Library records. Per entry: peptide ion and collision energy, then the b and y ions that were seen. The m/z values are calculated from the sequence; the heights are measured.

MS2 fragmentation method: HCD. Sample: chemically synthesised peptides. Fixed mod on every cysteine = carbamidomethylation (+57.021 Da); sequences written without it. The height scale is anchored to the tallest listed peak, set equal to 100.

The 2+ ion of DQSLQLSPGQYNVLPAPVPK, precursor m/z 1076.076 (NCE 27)
(244.093 12) = b2
(244.166 18) = y2
(331.125 12) = b3
(440.287 11) = y4
(444.209 8) = b4
(572.267 13) = b5
(608.377 44) = y6
(685.352 18) = b6
(690.388 5) = y13 2+
(721.461 13) = y7
(733.904 5) = y14 2+
(772.384 22) = b7
(820.529 3) = y8
(934.572 4) = y9
(1054.516 3) = b10
(1097.635 9) = y10
(1217.580 3) = b11
(1225.694 3) = y11
(1282.715 6) = y12
(1379.768 100) = y13
(1466.800 52) = y14
(1543.775 5) = b14
(1579.884 17) = y15
(1707.943 6) = y16

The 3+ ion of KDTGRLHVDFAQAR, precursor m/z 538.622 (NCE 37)
(173.092 1) = b3 2+
(175.119 16) = y1
(244.129 3) = b2
(246.156 3) = y2
(374.215 5) = y3
(402.198 1) = b4
(404.725 13) = b7 2+
(445.252 10) = y4
(454.259 2) = b8 2+
(472.241 3) = y8 2+
(511.773 7) = b9 2+
(528.783 2) = y9 2+
(558.299 2) = b5
(585.307 2) = b10 2+
(592.320 50) = y5
(606.833 4) = y10 2+
(620.825 6) = b11 2+
(635.344 11) = y11 2+
(685.868 73) = y12 2+
(707.347 41) = y6
(720.373 2) = b13 2+
(743.381 100) = y13 2+
(806.416 19) = y7
(808.442 5) = b7
(943.474 9) = y8
(1056.558 7) = y9
(1240.643 2) = b11

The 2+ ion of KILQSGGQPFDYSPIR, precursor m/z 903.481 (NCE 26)
(175.119 11) = y1
(355.270 22) = b3
(385.256 27) = y3
(472.288 21) = y4
(570.361 12) = b5
(635.351 78) = y5
(750.378 8) = y6
(782.891 21) = y14 2+
(812.462 58) = b8
(839.433 10) = y15 2+
(994.499 100) = y8
(1171.611 34) = b11
(1236.601 40) = y11
(1323.633 41) = y12
(1451.691 12) = y13
(1564.775 10) = y14

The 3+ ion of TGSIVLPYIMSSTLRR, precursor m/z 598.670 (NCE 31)
(159.076 13) = b2
(175.119 5) = y1
(246.108 14) = b3
(359.193 4) = b4
(425.732 1) = y7 2+
(444.304 1) = y3
(458.261 3) = b5
(482.274 1) = y8 2+
(563.805 3) = y9 2+
(571.345 1) = b6
(612.332 85) = y10 2+
(668.874 60) = y11 2+
(718.408 100) = y12 2+
(719.416 22) = y6
(774.950 24) = y13 2+
(818.466 26) = y14 2+
(846.977 14) = y15 2+
(850.456 3) = y7
(963.540 1) = y8
(1126.604 1) = y9
(1162.618 1) = b11
(1223.656 3) = y10

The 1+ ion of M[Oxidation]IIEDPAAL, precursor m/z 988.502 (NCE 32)
(203.139 8) = y2
(261.127 86) = b2
(371.229 84) = y4
(374.211 100) = b3
(486.256 11) = y5
(503.253 19) = b4
(618.280 39) = b5
(786.370 8) = b7
(857.407 7) = b8

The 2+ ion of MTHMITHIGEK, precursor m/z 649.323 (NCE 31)
(147.113 8) = y1
(233.095 4) = b2
(276.155 2) = y2
(333.177 25) = y3
(370.154 34) = b3
(426.696 3) = b7 2+
(446.261 18) = y4
(483.238 7) = b8 2+
(501.195 14) = b4
(511.749 1) = b9 2+
(533.279 100) = y9 2+
(576.270 9) = b10 2+
(583.320 10) = y5
(583.803 23) = y10 2+
(614.279 8) = b5
(684.367 26) = y6
(715.327 5) = b6
(797.452 41) = y7
(852.385 6) = b7
(928.492 52) = y8
(965.470 6) = b8
(1022.491 1) = b9
(1065.551 14) = y9
(1151.534 4) = b10
(1166.599 3) = y10

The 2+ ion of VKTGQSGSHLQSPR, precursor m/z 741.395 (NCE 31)
(175.119 6) = y1
(228.171 18) = b2
(272.172 17) = y2
(329.218 7) = b3
(359.204 19) = y3
(487.262 20) = y4
(514.298 6) = b5
(577.289 12) = y11 2+
(600.346 15) = y5
(601.330 8) = b6
(627.813 100) = y12 2+
(691.860 42) = y13 2+
(737.405 20) = y6
(824.437 8) = y7
(881.459 24) = y8
(882.443 12) = b9
(968.491 37) = y9
(995.527 10) = b10
(1096.549 11) = y10
(1123.585 11) = b11
(1153.571 32) = y11
(1210.617 6) = b12
(1254.619 51) = y12